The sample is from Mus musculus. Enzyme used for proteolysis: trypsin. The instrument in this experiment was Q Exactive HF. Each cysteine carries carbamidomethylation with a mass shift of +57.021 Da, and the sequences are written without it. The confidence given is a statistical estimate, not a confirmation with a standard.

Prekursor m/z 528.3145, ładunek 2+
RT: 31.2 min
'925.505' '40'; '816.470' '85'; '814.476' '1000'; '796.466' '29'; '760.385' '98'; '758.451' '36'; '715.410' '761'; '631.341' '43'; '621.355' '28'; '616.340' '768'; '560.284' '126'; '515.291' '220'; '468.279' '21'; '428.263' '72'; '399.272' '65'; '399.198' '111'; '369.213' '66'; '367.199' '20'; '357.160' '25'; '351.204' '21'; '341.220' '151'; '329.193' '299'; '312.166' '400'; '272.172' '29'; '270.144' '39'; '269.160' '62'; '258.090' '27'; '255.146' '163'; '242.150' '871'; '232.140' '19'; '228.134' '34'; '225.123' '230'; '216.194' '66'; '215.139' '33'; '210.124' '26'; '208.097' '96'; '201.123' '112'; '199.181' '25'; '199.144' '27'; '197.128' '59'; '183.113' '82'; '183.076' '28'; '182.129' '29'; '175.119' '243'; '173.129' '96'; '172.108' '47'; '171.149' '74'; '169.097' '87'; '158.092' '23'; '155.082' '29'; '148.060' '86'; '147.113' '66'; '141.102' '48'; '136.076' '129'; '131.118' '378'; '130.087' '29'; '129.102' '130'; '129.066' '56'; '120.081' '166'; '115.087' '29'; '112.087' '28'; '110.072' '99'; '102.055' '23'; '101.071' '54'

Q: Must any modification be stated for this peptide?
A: Modifications to report: none.

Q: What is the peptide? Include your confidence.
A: LQVVTSVPGR
How sure: high, 99%

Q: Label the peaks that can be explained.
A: 101.071 Q immonium; 112.087 R-NH3 immonium; 155.082 internal PG; 158.092 y1-NH3; 171.149 internal VV-CO; 173.129 internal VT-CO; 175.119 y1; 183.113 internal VT-H2O; 197.128 internal VP; 199.144 internal VV; 201.123 internal VT; 225.123 b2-NH3; 228.134 internal QV; 232.140 y2; 242.150 b2; 312.166 y3-NH3; 329.193 y3; 341.220 b3; 428.263 y4; 515.291 y5; 616.340 y6; 715.410 y7; 796.466 y8-H2O; 814.476 y8; 925.505 y9-NH3